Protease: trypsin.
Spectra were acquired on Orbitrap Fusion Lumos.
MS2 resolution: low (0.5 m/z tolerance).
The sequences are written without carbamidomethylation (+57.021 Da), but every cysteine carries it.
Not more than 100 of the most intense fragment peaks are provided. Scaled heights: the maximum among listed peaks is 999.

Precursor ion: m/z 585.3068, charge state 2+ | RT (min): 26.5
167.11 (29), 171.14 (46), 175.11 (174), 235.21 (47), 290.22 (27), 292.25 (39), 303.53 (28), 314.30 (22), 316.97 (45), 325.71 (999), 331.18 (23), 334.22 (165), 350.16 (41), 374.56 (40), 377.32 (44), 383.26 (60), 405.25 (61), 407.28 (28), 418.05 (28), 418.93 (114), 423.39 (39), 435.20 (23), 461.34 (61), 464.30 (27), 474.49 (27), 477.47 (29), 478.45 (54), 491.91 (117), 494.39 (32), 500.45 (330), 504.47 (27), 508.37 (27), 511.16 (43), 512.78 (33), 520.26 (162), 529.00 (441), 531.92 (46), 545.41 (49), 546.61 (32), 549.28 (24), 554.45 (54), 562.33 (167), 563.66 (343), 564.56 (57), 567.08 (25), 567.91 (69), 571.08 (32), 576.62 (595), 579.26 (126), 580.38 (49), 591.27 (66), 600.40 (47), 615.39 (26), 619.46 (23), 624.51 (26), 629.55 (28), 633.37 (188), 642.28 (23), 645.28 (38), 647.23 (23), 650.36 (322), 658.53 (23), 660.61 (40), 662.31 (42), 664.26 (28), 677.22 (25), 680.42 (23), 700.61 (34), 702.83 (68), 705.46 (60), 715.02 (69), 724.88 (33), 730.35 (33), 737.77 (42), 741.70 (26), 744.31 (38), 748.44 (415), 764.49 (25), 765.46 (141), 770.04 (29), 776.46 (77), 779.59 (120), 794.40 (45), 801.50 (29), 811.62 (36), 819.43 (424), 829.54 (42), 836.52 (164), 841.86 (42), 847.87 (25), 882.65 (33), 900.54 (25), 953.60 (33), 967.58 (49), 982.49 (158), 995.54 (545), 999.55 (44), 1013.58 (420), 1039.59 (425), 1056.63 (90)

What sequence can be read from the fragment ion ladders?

A neutral mass of 1168.599 Da follows from the precursor at m/z 585.3068 with charge 2+.

Beginning at water plus a proton (19.018), read the y ions from the C-terminus:
y1 175.11: +156.09 = R
y2 331.18: +156.07 = R
y3 478.45: +147.27 = F
y4 579.26: +100.81 = T
y5 650.36: +71.10 = A
y6 765.46: +115.10 = D
y7 836.52: +71.06 = A
y8 999.55: +163.03 = Y
y9 1056.63: +57.08 = G
End of the y ladder to MH+: 112.98 = L/I

b ions in order from the N-terminus, measured from a proton (1.007):
b2 171.14: +170.13 = perhaps A + V, or G + L/I (order unknown)
b3 334.22: +163.08 = Y
b4 405.25: +71.03 = A
b5 520.26: +115.01 = D
b6 591.27: +71.01 = A
b? 995.54: +404.27 = an unassigned stretch
End of the b ladder to MH+ - H2O: 156.06 = R

LGYADATFRR, calculated mass 1168.599 Da, is the peptide that was matched. The ladders do not distinguish L from I.

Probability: 99%
Fragment annotation: 325.71 -> y5^2, 576.62 -> parent-H2O^2, 995.54 -> b9, 529.00 -> y9^2, 819.43 -> y7-NH3, 748.44 -> y6-NH3, 500.45 -> y8^2, 650.36 -> y5, 633.37 -> y5-NH3, 175.11 -> y1, 562.33 -> y4-NH3, 334.22 -> b3, 836.52 -> y7, 520.26 -> b5, 982.49 -> y8-NH3, 765.46 -> y6, 579.26 -> y4, 418.93 -> y7^2, 1056.63 -> y9, 591.27 -> b6, 461.34 -> y3-NH3, 405.25 -> b4, 478.45 -> y3, 580.38 -> y4 iso1, 171.14 -> b2, 377.32 -> a4, 999.55 -> y8, 331.18 -> y2